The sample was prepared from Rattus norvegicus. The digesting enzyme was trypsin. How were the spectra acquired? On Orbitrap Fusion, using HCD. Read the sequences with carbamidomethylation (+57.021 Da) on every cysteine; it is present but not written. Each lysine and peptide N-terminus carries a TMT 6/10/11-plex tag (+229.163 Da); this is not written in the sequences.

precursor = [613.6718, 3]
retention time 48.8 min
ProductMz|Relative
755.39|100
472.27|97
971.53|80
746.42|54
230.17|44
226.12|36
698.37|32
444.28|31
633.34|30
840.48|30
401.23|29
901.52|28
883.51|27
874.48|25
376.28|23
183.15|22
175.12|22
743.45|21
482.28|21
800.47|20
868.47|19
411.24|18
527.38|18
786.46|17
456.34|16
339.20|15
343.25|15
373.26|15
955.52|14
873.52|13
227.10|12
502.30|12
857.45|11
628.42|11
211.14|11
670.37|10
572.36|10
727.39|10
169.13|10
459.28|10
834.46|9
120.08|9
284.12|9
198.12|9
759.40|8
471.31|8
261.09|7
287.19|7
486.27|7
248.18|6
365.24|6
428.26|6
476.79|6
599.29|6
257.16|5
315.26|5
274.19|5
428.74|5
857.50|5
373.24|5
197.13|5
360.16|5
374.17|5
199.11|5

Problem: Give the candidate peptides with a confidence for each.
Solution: GNAPEGLPQLMEVVR
Estimated confidence: very high, 99%
Competing matches: none

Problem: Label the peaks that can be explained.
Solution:
175.12 → y1
274.19 → y2
373.26 → y3
502.30 → y4
633.34 → y5
746.42 → y6
874.48 → y7
971.53 → y8
486.27 → y8(2+)
287.19 → b1
401.23 → b2
472.27 → b3
698.37 → b5
755.39 → b6
868.47 → b7
257.16 → y2-NH3
857.45 → y7-NH3
428.74 → y7-H2O(2+)
373.24 → a2
444.28 → a3
670.37 → a5
727.39 → a6
840.48 → a7
183.15 → int. LP-CO
198.12 → int. PQ-CO
199.11 → int. PE-CO
211.14 → int. LP
226.12 → int. PQ
227.10 → int. PE
261.09 → int. ME
284.12 → int. PEG
339.20 → int. LPQ
360.16 → int. MEV
374.17 → int. LME
599.29 → int. PQLME
230.17 → cleaved tag